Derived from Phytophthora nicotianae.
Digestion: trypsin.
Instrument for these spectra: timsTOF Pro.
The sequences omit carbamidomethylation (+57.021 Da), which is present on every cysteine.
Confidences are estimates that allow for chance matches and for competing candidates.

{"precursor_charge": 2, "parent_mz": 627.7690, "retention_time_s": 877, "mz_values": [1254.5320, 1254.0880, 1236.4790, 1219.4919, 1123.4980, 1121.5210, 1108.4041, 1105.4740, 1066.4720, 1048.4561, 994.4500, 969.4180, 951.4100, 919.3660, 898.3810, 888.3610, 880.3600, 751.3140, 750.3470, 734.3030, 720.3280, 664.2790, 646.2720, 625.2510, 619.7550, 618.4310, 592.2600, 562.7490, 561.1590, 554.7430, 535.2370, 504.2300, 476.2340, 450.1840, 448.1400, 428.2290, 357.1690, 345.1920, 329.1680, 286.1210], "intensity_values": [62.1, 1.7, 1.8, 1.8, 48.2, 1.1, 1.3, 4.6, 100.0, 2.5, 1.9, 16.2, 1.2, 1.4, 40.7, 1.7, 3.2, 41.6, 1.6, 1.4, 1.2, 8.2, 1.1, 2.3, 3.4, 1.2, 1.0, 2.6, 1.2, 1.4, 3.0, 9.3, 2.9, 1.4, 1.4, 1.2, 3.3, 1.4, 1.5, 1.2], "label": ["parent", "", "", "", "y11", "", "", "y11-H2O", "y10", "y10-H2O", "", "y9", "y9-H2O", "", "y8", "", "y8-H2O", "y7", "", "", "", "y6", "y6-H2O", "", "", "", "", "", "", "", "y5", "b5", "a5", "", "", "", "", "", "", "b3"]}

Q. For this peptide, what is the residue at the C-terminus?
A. Lysine, i.e. K.

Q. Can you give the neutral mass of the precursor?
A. M = (m/z − 1.00728) × 2 = 1253.523 Da.

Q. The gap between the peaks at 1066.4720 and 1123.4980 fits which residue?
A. Gap 57.0260: glycine (G), residue mass 57.0215.

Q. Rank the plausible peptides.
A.
1. MGPAFSESDADK (almost certain)

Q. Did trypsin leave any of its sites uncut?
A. The peptide contains none.

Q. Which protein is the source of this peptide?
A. Glutathione S-transferase 1 (AM587_10004334, A0A0W8CR83), residues 134 to 145 (not unique: other genes encoding it, 4).